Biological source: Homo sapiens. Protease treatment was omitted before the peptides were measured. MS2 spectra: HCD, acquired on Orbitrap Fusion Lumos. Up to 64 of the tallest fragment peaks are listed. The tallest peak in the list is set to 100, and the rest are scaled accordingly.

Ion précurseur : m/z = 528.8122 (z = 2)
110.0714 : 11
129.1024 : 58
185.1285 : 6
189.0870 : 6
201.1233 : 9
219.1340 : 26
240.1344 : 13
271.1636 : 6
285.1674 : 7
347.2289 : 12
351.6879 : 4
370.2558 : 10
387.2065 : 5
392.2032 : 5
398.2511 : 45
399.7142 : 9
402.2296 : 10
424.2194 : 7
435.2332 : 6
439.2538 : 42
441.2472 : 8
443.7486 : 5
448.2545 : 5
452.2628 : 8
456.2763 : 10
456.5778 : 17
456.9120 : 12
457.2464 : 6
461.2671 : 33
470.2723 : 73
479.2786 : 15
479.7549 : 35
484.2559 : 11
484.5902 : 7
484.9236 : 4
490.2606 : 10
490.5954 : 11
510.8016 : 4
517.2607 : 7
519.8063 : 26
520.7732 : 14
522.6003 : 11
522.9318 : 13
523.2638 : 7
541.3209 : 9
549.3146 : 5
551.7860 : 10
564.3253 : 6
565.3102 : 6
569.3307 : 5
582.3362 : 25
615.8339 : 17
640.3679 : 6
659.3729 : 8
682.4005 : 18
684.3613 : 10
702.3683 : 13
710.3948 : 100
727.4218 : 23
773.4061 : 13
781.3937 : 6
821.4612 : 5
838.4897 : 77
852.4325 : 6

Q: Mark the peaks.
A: 219.1340 (y2 +TV), 347.2289 (y3 +K), 659.3729 (y6 +PSQ), 285.1674 (b2 +RQ), 398.2511 (b3 +L), 582.3362 (b5 +PS), 710.3948 (b6 +Q), 838.4897 (b7 +K), 470.2723 (b8++ +T), 201.1233 (y2-H2O), 564.3253 (b5-H2O), 565.3102 (b5-NH3), 821.4612 (b7-NH3), 461.2671 (b8-H2O++), 370.2558 (a3), 682.4005 (a6), 519.8063 (prec-H2O++), 441.2472 (internal PSQK)

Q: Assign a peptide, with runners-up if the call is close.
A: RQLPSQKTV, 99%

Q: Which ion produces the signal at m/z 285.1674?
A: The annotation at m/z 285.1674 is b2, which stands for the first 2 residues (RQ), charge 1+.

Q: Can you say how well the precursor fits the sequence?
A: We calculate m/z 528.8116, so the error is +1.0 ppm.